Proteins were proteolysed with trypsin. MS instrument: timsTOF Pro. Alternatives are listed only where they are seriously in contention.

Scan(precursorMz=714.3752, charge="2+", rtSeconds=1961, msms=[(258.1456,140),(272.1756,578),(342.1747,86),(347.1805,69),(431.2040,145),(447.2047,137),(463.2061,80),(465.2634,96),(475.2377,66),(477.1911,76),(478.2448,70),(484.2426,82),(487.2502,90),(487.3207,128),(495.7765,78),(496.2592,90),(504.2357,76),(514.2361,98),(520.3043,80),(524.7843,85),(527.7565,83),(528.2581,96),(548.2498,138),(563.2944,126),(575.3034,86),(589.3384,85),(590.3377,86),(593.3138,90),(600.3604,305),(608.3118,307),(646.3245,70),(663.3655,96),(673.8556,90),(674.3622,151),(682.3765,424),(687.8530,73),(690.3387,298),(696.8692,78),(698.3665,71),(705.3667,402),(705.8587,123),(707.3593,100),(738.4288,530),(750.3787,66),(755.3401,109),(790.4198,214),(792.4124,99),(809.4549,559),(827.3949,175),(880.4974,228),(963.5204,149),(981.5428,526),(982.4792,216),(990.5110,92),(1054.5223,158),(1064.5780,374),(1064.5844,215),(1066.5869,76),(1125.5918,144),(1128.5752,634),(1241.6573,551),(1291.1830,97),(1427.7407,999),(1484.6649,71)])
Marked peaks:
y(4) 487.3207
y(6) 738.4288
y(7) 809.4549
y(8) 880.4974
y(9) 981.5428
y(10) 1128.5752
y(11) 1241.6573
b(3) 447.2047
b(4) 548.2498
b(7) 827.3949
b(9) 1054.5223
b(9) 2+ 527.7565
y(2)-NH3 258.1456
y(9)-H2O 963.5204
y(10)-CH4SO 1064.5780
b(9)-CH4SO 990.5110
a(2) 272.1756
precursor-CH4SO 2+ 682.3765
precursor-H2O 2+ 705.3667
precursor-NH3 2+ 705.8587
precursor 1427.7407
b(9) 2+ iso1 528.2581
Rank 1: WIM(ox)TAAHNLVQK, probability 0.99
Mods: oxidation on M3
Chemical formula: C64H102N18O17S
Theoretical neutral mass: 1426.7391 Da
Precursor mass error: -2.3 ppm
Matched intensity: 60%
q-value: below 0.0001
Order not shown by the fragments: V10-K12